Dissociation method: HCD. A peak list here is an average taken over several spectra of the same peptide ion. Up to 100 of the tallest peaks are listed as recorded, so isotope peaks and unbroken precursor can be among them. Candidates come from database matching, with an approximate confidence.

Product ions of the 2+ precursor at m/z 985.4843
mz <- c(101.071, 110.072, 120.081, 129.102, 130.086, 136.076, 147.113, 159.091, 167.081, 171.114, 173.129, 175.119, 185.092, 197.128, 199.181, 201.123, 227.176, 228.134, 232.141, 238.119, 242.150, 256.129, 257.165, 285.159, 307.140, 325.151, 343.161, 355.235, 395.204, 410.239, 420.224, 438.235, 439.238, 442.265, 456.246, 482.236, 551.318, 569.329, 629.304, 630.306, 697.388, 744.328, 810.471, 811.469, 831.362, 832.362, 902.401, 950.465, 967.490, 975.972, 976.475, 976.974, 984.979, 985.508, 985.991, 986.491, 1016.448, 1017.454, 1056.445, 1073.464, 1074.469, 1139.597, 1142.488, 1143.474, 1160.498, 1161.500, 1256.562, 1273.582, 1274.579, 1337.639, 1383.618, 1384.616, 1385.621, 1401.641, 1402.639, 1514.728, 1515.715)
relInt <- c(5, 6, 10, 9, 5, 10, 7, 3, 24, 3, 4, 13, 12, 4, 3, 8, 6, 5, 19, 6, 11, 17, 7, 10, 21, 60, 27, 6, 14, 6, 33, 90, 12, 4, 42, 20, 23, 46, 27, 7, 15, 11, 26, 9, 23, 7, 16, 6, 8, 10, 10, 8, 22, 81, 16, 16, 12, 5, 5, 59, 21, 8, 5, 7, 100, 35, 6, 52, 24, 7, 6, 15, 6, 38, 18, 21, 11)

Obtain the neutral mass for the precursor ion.
1968.954 Da = 2 × (m/z − 1.00728).

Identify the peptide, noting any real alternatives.
[+42.0106]-AAASLLQLSGNASDFSYGR - 99%

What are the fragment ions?
101.071 (imm. Q); 120.081 (imm. F); 136.076 (imm. Y); 167.081 (b2-H2O); 173.129 (internal-SL-CO); 175.119 (y1); 185.092 (b2); 199.181 (internal-LL-CO); 201.123 (internal-SL); 227.176 (internal-LL); 228.134 (a3); 232.141 (y2); 238.119 (b3-H2O); 242.150 (internal-LQ); 256.129 (b3); 325.151 (b4-H2O); 343.161 (b4); 355.235 (internal-LLQ); 395.204 (y3); 438.235 (b5-H2O); 439.238 (b5-H2O M+1); 442.265 (internal-SLLQ); 456.246 (b5); 482.236 (y4); 551.318 (b6-H2O); 569.329 (b6); 629.304 (y5); 630.306 (y5 M+1); 697.388 (b7); 744.328 (y6); 810.471 (b8); 811.469 (b8 M+1); 831.362 (y7); 832.362 (y7 M+1); 902.401 (y8); 1016.448 (y9); 1017.454 (y9 M+1); 1056.445 (y10-NH3); 1073.464 (y10); 1074.469 (y10 M+1); 1139.597 (b12); 1142.488 (y11-H2O); 1143.474 (y11-NH3); 1160.498 (y11); 1161.500 (y11 M+1); 1256.562 (y12-NH3); 1273.582 (y12); 1274.579 (y12 M+1); 1383.618 (y13-H2O); 1384.616 (y13-NH3); 1385.621 (y13-NH3 M+1); 1401.641 (y13); 1402.639 (y13 M+1); 1514.728 (y14); 1515.715 (y14 M+1)